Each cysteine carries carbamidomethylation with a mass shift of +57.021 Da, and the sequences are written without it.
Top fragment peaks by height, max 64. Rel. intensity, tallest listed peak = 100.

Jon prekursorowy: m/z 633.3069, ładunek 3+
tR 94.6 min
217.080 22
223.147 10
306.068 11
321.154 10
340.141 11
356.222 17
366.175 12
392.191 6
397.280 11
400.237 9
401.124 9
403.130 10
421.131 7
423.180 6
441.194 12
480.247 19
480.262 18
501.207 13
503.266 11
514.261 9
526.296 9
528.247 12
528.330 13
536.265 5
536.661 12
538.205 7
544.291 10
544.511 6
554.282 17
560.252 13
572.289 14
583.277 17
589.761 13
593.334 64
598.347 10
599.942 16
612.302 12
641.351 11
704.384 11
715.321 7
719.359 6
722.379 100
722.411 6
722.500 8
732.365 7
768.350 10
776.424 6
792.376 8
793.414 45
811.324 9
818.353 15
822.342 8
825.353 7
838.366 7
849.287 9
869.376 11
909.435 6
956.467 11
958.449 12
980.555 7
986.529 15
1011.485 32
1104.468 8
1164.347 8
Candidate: ELDTLISDSMAELAAYR (confidence 90%)
Modified residues: none | Monoisotopic mass: 1896.9139 Da | Error: -7.9 ppm | Cleavages seen: 6 of 16 | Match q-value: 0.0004 | Measured neutral mass: 1896.899 Da
Annotated peaks:
- 593.334: y5
- 722.379: y6
- 793.414: y7
- 1011.485: y9
- 514.261: y14 3+
- 572.289: b5
- 321.154: y2-NH3
- 392.191: y3-NH3
- 441.194: b4-H2O
- 554.282: b5-H2O
- 544.291: a5

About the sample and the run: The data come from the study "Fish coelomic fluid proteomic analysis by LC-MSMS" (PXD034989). The proteins had been digested by trypsin. Recorded on timsTOF Pro.